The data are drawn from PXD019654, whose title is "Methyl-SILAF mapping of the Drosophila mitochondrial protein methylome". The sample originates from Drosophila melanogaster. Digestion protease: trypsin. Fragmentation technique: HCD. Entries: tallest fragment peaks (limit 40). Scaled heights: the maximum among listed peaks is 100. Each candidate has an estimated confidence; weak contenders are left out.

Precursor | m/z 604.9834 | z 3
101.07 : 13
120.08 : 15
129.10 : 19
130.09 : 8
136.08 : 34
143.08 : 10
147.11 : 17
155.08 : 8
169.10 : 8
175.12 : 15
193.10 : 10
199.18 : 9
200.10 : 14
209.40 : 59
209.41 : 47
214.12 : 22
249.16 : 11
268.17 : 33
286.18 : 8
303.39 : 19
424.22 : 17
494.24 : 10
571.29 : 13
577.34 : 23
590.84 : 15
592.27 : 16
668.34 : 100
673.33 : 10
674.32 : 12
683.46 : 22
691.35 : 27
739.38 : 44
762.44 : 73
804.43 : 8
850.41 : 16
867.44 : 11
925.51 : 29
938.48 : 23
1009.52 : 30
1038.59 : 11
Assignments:
immonium Q 101.07
immonium F 120.08
y1-H2O 129.10
y1-NH3 130.09
immonium Y 136.08
int. AA 143.08
y1 147.11
int. AP 169.10
int. AQ 200.10
b2 214.12
y4 424.22
y5 571.29
b5 592.27
y6 668.34
b6-H2O 673.33
b6-NH3 674.32
b6 691.35
y7 739.38
b7 804.43
y8-NH3 850.41
y8 867.44
y9 938.48
y10 1009.52
Best hit: VNTYNVLAAQAPFGGYK
P(correct): 0.99
Elemental formula: C84H125N21O24 | Theoretical neutral mass: 1811.9206 Da | Mass error: +4.3 ppm | Intensity explained: 55% | Bonds covered: 11 of 16 | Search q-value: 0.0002 | Precursor neutral mass: 1811.928 Da